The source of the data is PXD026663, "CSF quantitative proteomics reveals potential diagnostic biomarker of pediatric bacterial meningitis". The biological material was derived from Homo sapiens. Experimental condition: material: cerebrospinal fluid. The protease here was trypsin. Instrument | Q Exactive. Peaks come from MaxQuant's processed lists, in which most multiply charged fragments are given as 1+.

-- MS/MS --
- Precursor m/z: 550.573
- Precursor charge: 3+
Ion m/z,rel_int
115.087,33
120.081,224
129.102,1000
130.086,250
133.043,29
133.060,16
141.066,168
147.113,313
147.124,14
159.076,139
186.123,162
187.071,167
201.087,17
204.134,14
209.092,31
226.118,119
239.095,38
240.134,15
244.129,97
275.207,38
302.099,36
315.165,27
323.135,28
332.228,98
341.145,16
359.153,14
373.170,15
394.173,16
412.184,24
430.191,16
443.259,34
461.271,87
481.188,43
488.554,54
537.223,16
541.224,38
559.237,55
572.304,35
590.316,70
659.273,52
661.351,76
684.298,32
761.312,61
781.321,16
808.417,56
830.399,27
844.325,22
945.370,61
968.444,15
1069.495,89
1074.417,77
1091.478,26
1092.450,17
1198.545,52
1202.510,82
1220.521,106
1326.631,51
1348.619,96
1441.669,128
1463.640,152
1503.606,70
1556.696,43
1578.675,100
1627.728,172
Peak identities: 120.081 -> immonium F, 129.102 -> y1-H2O, 130.086 -> y1-NH3, 133.043 -> immonium C(cam), 147.113 -> y1, 159.076 -> a2, 186.123 -> internal GK, 187.071 -> b2, 201.087 -> internal AE, 244.129 -> internal DK, 275.207 -> y2, 302.099 -> b3, 315.165 -> internal EGK, 332.228 -> y3, 359.153 -> internal DDK, 412.184 -> b4-H2O, 430.191 -> b4, 443.259 -> y4-H2O, 461.271 -> y4, 488.554 -> y12(3+), 572.304 -> y5-H2O, 590.316 -> y5, 661.351 -> y6, 781.321 -> y13-NH3(2+), 808.417 -> y7, 968.444 -> y8, 1069.495 -> y9, 1202.510 -> y10-H2O, 1220.521 -> y10, 1348.619 -> y11, 1463.640 -> y12, 1503.606 -> b13, 1578.675 -> y13
Match: ADDKETC[+57.0215]FAEEGKK and a sodium ion in place of a proton (+21.982 Da), position not fixed by the fragments (high)
Protein: Albumin (ALB, P02768) | Residues: 585-598 | Taxon: Homo sapiens